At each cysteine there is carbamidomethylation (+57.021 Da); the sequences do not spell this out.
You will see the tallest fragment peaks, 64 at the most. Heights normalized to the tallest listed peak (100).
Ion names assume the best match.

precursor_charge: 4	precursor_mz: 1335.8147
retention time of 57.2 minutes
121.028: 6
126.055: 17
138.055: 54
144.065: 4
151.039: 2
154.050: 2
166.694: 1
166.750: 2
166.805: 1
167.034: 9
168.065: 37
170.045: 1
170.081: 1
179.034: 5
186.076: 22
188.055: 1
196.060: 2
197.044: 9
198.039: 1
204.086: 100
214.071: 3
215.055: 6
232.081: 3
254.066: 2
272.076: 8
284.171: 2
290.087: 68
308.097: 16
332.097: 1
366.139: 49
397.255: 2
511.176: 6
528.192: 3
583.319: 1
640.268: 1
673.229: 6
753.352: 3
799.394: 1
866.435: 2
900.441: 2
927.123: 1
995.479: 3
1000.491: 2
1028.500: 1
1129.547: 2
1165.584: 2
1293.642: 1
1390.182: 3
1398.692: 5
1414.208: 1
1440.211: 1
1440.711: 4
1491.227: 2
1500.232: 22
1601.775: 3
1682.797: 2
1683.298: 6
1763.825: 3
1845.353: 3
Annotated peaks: 284.171 (y2) | 397.255 (y3) | 583.319 (y5) | 799.394 (y7) | 900.441 (y8) | 1028.500 (y9) | 1129.547 (y10) | 640.268 (b6) | 753.352 (b7) | 866.435 (b8) | 995.479 (b9) | 1165.584 (b11) | 1293.642 (b12) | 1440.711 (b13) | 138.055 (HexNAc fragment oxonium) | 144.065 (HexNAc fragment oxonium) | 168.065 (HexNAc-2H2O oxonium) | 186.076 (HexNAc-H2O oxonium) | 204.086 (HexNAc oxonium) | 290.087 (NeuGc-H2O oxonium) | 308.097 (NeuGc oxonium) | 366.139 (HexHexNAc oxonium) | 528.192 (Hex2HexNAc oxonium) | 1000.491 (Y1(3+)) | 1398.692 (Y0(2+)) | 1500.232 (Y1(2+)) | 1601.775 (Y2(2+)) | 1682.797 (Y3(2+)) | 1763.825 (Y4(2+)) | 1683.298 (Y3(2+) 13C)
Best candidate: GDTHTQILEGLQFN[+2543.8526]LTQTSEADIHK
Reliability: fairly confident
Monoisotopic mass: 5339.2252 Da
Intensity explained: 80%
Backbone bonds with an ion: 14 of 24
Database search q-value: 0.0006
Observed mass: 5339.230 Da
Order not shown by the fragments: G1-Q6, G10-L11, N14-L15, S19-E20, A21-D22, H24-K25

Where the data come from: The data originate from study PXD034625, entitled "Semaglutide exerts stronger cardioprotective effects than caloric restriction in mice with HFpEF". Sample species: Mus musculus. Sample details: material: blood plasma. Protease used: trypsin. Peptides were fragmented with HCD.